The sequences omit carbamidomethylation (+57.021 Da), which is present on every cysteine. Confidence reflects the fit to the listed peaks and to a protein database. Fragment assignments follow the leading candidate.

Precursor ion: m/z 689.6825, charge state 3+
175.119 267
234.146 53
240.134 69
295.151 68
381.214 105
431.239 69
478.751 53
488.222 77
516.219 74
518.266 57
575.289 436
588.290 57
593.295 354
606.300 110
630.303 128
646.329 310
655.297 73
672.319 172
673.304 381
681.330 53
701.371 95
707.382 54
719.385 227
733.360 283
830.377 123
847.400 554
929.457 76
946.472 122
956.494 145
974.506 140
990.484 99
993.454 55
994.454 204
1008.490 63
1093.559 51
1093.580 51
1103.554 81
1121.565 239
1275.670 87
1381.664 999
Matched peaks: {"y9+": 847.400, "y6+": 575.289, "y7+": 646.329, "y8+": 733.360, "y1+": 175.119, "b11+": 1121.565, "b7+": 719.385, "b10-H2O+": 956.494, "b10+": 974.506, "y9-NH3+": 830.377, "y10+": 946.472, "PAQHTA internal": 606.300, "b7-H2O+": 701.371, "b11-H2O+": 1103.554, "y10-NH3+": 929.457, "y4+": 431.239, "y5+": 518.266, "b10-H2O++": 478.751, "a11+": 1093.580}
Best candidate: IPAQHTAPGTFVNSAGSGAQR
ID confidence: 99%
Modifications: none
Formula: C88H139N29O29
Calculated mass: 2066.0293 Da
Bond coverage: 10 of 20
Measured neutral mass: 2066.026 Da

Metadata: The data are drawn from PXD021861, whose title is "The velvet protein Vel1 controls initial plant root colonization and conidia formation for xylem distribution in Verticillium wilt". Derived from Verticillium dahliae JR2. Sample details: strain: JR2; material: mycelium; medium: potato dextrose medium; time: 72 h growth; extract: GFP-Trap affinity pull-down. Protein digestion was performed with trypsin. Instrument = Q Exactive HF. Note that fragments of known charge are reported as if singly charged.